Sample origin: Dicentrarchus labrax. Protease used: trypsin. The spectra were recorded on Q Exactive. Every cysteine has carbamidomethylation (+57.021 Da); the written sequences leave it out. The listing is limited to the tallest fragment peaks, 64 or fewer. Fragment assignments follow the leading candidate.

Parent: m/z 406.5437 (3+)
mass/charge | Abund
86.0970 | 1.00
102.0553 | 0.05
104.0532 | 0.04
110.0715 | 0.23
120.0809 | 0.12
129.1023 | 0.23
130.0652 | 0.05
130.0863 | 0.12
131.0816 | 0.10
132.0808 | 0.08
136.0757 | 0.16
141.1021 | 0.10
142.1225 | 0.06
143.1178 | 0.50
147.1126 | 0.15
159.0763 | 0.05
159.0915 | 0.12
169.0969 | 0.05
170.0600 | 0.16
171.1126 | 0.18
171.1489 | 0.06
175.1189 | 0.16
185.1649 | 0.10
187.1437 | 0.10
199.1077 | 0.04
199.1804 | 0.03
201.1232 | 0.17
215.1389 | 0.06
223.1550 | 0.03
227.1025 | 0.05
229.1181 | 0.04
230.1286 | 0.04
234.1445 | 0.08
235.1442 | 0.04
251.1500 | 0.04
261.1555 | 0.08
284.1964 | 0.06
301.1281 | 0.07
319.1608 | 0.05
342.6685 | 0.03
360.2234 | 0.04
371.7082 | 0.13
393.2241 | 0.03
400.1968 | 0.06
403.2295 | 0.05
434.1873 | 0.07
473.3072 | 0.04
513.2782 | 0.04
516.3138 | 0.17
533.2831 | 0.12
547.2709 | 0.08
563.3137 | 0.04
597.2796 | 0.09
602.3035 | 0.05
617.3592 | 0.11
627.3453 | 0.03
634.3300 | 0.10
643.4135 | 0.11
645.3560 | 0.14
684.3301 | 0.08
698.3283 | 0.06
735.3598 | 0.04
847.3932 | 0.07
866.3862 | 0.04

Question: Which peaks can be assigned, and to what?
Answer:
147.11	y1
319.16	y3
434.19	y4
547.27	y5
684.33	y6
342.67	y6 2+
847.39	y7
159.08	b2
129.10	y1-H2O
130.09	y1-NH3
131.08	a2
400.20	int VYH
513.28	int IVYH
86.10	immonium L/I
110.07	immonium H
136.08	immonium Y

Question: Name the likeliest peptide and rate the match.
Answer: TGIVYHIDGDK (near certain, 99%)

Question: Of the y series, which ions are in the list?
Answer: y1, y3, y4, y5, y6 and y7.

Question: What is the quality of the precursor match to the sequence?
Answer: +0.4 ppm, based on a calculated m/z of 406.5435.

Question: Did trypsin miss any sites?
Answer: Zero missed sites.

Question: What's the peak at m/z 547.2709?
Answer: Identity of m/z 547.2709: y5 - the last 5 residues (IDGDK), charge 1+.